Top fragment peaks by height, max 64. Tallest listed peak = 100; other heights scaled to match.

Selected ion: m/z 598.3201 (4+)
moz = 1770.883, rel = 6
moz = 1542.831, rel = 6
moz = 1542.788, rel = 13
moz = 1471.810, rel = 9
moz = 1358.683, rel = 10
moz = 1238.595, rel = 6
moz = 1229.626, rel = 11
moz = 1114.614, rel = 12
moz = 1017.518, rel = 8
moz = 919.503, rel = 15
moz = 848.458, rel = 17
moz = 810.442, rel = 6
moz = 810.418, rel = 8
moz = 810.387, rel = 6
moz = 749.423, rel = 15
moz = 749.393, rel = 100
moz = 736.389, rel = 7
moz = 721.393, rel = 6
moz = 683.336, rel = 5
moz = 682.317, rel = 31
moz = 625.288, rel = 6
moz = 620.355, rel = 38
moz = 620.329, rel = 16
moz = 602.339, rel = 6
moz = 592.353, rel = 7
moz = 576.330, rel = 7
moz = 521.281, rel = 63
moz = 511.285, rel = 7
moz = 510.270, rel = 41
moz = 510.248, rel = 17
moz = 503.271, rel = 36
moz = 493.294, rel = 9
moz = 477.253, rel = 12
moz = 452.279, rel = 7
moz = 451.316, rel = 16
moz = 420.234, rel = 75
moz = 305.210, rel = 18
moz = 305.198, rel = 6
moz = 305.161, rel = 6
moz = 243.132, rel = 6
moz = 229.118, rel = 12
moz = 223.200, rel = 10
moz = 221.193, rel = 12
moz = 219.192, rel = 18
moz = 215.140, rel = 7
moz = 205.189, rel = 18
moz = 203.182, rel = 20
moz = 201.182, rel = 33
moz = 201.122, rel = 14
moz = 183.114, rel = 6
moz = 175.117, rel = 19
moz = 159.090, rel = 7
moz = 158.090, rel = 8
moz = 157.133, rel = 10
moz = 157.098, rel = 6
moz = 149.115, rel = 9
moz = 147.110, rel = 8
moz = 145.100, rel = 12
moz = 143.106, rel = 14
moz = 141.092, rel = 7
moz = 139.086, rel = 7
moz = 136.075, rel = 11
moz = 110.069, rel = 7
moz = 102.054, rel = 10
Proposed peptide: [iTRAQ8plex]-DTVEVALEDK[iTRAQ8plex]GDSTFR 99%
Molecular formula: C89[13C]14H168N26[15N]2O36
Precursor error: -3.1 ppm
Protein: Calponin-homology (CH) domain-containing protein (FLNC, A0ABI7X0H7)
Position in protein: 423-438
Species: Felis catus
Precursor neutral mass: 2389.251 Da
Peak annotations: imm E (102.054), y1-NH3 (158.090), y1 (175.117), int TV (201.122), int VE (229.118), int LE (243.132), y2-NH3 (305.161), tag ion (305.210), b1 (420.234), a2 (493.294), b2-H2O (503.271), y4 (510.270), b2 (521.281), a3 (592.353), b3-H2O (602.339), b3 (620.355), y5 (625.288), y6 (682.317), a4 (721.393), y10²⁺ (736.389), b4 (749.393), b5 (848.458), b6 (919.503), y7 (1114.614), y8 (1229.626), y9 (1358.683), y11 (1542.788), y13 (1770.883)

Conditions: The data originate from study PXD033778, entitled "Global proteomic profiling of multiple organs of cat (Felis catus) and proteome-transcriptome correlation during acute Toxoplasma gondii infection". The sample analysed here came from Felis catus. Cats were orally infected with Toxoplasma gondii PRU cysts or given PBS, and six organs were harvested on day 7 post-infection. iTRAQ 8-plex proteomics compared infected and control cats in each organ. The protein sample was treated with trypsin for digestion. The mass spectrometer used for acquisition was TripleTOF 5600.